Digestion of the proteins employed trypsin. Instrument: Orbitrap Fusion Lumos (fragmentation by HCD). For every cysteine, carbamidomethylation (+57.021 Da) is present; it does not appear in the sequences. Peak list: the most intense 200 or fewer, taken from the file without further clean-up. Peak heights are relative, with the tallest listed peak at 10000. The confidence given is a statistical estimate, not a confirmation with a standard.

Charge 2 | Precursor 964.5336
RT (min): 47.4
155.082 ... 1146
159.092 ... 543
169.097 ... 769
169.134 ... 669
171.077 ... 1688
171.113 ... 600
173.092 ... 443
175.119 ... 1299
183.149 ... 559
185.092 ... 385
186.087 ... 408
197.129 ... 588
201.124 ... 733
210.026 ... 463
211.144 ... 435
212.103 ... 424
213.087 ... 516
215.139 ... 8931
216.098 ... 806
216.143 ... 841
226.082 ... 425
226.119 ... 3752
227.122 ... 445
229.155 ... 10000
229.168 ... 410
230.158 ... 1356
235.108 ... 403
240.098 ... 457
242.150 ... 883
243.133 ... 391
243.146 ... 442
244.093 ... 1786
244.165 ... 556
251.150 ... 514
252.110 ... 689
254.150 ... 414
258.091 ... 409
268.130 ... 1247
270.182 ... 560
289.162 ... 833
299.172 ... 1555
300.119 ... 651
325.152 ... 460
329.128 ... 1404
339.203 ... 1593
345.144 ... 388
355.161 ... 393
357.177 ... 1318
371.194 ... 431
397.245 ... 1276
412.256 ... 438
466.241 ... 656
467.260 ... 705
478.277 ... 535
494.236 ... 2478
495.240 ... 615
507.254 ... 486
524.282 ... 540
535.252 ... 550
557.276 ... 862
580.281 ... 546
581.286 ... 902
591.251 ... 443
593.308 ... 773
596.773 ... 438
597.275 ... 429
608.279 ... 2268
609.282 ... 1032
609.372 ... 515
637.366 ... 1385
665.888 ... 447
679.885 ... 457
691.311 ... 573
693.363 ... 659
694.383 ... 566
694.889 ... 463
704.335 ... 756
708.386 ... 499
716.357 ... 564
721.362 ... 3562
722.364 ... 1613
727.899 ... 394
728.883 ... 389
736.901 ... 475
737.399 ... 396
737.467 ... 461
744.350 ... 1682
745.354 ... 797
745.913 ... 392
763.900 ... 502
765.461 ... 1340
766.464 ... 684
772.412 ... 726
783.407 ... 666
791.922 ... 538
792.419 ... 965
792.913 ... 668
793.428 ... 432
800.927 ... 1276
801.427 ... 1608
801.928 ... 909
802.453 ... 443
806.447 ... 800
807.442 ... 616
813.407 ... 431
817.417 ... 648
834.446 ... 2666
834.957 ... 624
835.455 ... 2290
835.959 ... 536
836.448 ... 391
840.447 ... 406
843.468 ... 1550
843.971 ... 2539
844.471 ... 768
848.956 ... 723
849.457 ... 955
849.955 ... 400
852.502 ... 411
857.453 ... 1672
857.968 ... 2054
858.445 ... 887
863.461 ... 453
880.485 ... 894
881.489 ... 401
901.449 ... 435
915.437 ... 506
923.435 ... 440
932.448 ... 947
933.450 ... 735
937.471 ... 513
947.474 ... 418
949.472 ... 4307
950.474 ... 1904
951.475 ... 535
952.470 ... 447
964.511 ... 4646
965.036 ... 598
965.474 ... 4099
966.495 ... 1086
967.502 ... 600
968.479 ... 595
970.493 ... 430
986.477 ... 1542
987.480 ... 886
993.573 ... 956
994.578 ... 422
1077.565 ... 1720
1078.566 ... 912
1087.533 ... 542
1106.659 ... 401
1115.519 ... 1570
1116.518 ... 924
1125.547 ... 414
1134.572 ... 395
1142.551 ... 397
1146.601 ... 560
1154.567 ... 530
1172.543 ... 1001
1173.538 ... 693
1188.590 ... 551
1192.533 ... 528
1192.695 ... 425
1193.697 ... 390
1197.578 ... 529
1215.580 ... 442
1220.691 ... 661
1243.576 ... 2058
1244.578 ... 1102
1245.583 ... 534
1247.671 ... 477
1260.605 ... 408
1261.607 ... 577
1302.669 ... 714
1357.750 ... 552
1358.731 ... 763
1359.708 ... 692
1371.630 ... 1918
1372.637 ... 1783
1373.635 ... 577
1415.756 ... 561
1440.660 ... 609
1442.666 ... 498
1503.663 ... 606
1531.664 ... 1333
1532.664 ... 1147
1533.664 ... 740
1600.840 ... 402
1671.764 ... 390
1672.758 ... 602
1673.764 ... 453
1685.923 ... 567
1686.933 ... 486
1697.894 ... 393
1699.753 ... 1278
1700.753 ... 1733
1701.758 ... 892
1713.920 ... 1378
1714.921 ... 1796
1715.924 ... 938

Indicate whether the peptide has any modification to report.
None.

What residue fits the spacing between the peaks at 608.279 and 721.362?
The residue mass of leucine or isoleucine (L/I) is 113.084, which matches the gap of 113.083.

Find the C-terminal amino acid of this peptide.
V, valine.

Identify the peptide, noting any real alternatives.
- NELHNLLDKPQLQGIPV - 0.99

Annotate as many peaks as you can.
215.139 (y2+), 244.093 (b2+), 357.177 (b3+), 494.236 (b4+), 608.279 (b5+), 721.362 (b6+), 834.446 (b7+), 949.472 (b8+), 1077.565 (b9+), 1302.669 (b11+), 1415.756 (b12+), 708.386 (b12++), 772.412 (b13++), 1600.840 (b14+), 800.927 (b14++), 1713.920 (b15+), 197.129 (y2-H2O+), 226.082 (b2-H2O+), 591.251 (b5-NH3+), 704.335 (b6-NH3+), 817.417 (b7-NH3+), 932.448 (b8-NH3+), 466.241 (b8-H2O++), 763.900 (b13-NH3++), 791.922 (b14-H2O++), 792.419 (b14-NH3++), 848.956 (b15-NH3++), 216.098 (a2+), 580.281 (a5+), 693.363 (a6+), 806.447 (a7+), 1685.923 (a15+), 299.172 (int. LQG), 339.203 (int. PQL), 412.256 (int. LQGI), 467.260 (int. PQLQ), 478.277 (int. LHNL), 524.282 (int. PQLQG), 637.366 (int. PQLQGI), 216.143 (y2+ iso1), 495.240 (b4+ iso1), 609.282 (b5+ iso1), 722.364 (b6+ iso1), 801.427 (b14++ iso1), 801.928 (b14++ iso2), 835.455 (b7+ iso1), 849.457 (b15-NH3++ iso1), 849.955 (b15-NH3++ iso2), 933.450 (b8-NH3+ iso1), 950.474 (b8+ iso1), 951.475 (b8+ iso2), 952.470 (b8+ iso3), 1078.566 (b9+ iso1), 1686.933 (a15+ iso1), 1714.921 (b15+ iso1), 1715.924 (b15+ iso2)

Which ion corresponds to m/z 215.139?
Ion: y2+. m/z: 215.139. Corresponds to the last 2 residues (PV), charge 1+.

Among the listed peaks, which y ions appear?
y2.

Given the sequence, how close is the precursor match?
The calculated m/z comes out at 964.5336, for an error of 0.0 ppm.

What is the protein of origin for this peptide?
ADP-ribosylation factor-like protein 8A (ARL8A, Q96BM9), residues 109 to 125; the same sequence is also encoded elsewhere (other genes: 1).